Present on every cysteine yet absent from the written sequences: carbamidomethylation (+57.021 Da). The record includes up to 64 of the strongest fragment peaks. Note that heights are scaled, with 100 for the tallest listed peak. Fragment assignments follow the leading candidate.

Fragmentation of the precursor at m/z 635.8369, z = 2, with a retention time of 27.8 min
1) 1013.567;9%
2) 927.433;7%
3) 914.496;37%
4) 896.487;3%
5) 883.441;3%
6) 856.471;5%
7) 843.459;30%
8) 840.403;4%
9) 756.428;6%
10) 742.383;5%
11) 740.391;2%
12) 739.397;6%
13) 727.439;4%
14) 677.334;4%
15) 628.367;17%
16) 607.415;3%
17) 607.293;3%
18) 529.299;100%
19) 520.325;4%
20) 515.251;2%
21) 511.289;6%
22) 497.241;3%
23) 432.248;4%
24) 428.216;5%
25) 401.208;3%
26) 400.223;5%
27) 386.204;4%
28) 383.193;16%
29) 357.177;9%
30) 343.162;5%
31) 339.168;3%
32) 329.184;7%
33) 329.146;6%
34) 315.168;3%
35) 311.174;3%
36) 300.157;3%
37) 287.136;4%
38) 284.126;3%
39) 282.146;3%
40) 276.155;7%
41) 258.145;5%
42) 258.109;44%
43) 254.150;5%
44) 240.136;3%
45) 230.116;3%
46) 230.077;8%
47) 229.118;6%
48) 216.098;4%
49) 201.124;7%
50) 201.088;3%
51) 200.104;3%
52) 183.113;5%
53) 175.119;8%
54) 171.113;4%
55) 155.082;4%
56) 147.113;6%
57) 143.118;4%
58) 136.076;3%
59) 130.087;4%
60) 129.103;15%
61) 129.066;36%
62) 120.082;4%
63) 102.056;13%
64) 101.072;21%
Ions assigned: a2 (101.072), immonium E (102.056), b2 (129.066), y1-H2O (129.103), y1-NH3 (130.087), internal VA-CO (143.118), y1 (147.113), internal PG (155.082), internal VA (171.113), internal AE (201.088), internal EV-CO (201.124), internal SQ (216.098), internal EV (229.118), a3 (230.116), internal VPG (254.150), b3 (258.109), y2-H2O (258.145), y2 (276.155), internal AEV-H2O (282.146), internal ASQ (287.136), internal AEV (300.157), internal SQV (315.168), a4 (329.184), b4-H2O (339.168), b4 (357.177), internal PGVE (383.193), internal VASQ (386.204), a5 (400.223), b5 (428.216), y4 (432.248), b6-H2O (497.241), y5-H2O (511.289), b6 (515.251), y5 (529.299), y6 (628.367), y7-NH3 (739.397), b8 (742.383), y7 (756.428), y8 (843.459), y9-H2O (896.487), y9 (914.496), y10 (1013.567)
Candidate peptides: {"GAEVASQVPGVEK": "99%"}
Mods: none
Formula: C54H91N15O20
Calculated monoisotopic mass: 1269.6565 Da
Explained intensity: 84%
Cleavages seen: 10 of 12
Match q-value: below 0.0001
Neutral mass: 1269.659 Da
Residues the ladder does not order: G1-A2, G10-V11

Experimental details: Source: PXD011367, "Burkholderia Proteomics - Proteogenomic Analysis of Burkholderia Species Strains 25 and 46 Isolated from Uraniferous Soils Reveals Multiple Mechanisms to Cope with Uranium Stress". The specimen is from Burkholderia sp. H5.7(2011). The protein sample was treated with trypsin for digestion. Recorded on Q Exactive.